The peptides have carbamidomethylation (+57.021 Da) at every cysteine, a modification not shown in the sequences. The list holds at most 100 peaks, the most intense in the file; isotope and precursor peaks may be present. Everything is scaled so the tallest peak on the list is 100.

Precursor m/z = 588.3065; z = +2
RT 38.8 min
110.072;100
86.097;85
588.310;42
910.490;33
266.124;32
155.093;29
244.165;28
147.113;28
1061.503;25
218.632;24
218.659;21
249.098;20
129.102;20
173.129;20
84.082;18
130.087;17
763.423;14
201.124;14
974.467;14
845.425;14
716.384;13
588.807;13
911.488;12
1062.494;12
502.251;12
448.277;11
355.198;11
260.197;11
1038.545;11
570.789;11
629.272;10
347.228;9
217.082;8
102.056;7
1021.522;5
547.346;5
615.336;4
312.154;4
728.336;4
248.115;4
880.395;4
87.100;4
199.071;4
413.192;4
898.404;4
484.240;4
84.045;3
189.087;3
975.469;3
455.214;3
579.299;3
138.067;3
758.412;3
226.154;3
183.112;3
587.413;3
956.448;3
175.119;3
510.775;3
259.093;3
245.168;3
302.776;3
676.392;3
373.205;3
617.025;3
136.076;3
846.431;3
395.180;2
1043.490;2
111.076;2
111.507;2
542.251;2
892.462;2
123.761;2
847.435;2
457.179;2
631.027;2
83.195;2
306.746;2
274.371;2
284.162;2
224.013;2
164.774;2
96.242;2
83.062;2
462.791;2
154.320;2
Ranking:
* HQFSEVTSLK, 99%
Modified residues: none; Formula: C52H82N14O17; Calculated monoisotopic mass: 1174.5982 Da; Mass error: +0.2 ppm; Intensity explained: 62%; Bond coverage: 9 of 9; Order taken from the database: none
Identified fragments: 110.072 (imm. H), 86.097 (imm. L/I), 588.310 (p²⁺), 910.490 (y8), 266.124 (b2), 147.113 (y1), 249.098 (b2-NH3), 129.102 (y1-H2O), 84.082 (imm. K-NH3), 130.087 (y1-NH3), 763.423 (y7), 588.807 (p²⁺ 13C), 911.488 (y8 13C), 448.277 (y4), 260.197 (y2), 1038.545 (y9), 629.272 (b5), 347.228 (y3), 217.082 (internal SE), 102.056 (imm. E), 1021.522 (y9-NH3), 547.346 (y5), 728.336 (b6), 248.115 (b2-H2O), 87.100 (imm. L/I 13C), 199.071 (internal SE-H2O), 413.192 (b3), 898.404 (b8-H2O), 84.045 (imm. E-H2O), 189.087 (internal TS), 579.299 (p-H2O²⁺), 510.775 (y9-H2O²⁺), 676.392 (y6), 373.205 (y7-H2O²⁺), 395.180 (b3-H2O), 111.076 (imm. H 13C), 892.462 (y8-H2O)
Probable co-eluting peptide: ISEETIEEPK (2+, m/z 587.79): 201.124 (b2), 244.165 (y2), 502.251 (y4), 615.336 (y5), 716.384 (y6), 845.425 (y7), 974.467 (y8), 1061.503 (y9)

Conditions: The sample was obtained from Drosophila melanogaster. Digestion protease: trypsin. The spectra come from Q Exactive HF, and fragmentation was by HCD.